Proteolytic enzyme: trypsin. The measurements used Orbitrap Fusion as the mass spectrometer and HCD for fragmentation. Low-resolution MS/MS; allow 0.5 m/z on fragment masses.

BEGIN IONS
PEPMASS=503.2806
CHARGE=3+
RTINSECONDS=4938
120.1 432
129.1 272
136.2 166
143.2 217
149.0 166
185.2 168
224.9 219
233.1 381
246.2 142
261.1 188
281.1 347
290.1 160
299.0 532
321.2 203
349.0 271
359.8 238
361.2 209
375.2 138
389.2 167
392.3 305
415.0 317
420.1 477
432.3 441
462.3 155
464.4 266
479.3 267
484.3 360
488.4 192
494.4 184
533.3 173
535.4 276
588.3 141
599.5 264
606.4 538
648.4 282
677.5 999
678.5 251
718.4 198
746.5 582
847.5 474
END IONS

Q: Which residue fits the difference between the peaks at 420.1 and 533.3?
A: Gap 113.2: leucine or isoleucine (L/I), residue mass 113.1.

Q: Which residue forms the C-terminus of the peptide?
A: K = lysine.

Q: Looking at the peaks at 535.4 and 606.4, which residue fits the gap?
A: Gap 71.0: alanine (A), residue mass 71.0.

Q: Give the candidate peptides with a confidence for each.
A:
#1 AGGYAIQGLAAAFAVK | 99%

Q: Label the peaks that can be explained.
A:
m/z 677.5: y7
m/z 606.4: y6
m/z 420.1: b5
m/z 847.5: y9
m/z 120.1: immonium F
m/z 392.3: a5
m/z 535.4: y5
m/z 129.1: b2
m/z 464.4: y4
m/z 678.5: y7 isotope
m/z 359.8: b8^2
m/z 321.2: a4
m/z 718.4: b8
m/z 488.4: y10^2
m/z 533.3: b6
m/z 136.2: immonium Y
m/z 246.2: y2

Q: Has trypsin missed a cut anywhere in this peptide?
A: Count: 0.

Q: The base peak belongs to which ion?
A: The ion observed at m/z 677.5 is y7. It represents the last 7 residues (AAAFAVK), charge 1+.

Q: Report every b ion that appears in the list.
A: b2, b5, b6 and b8.

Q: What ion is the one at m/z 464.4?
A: The m/z 464.4 peak is y4, meaning the last 4 residues (FAVK), charge 1+.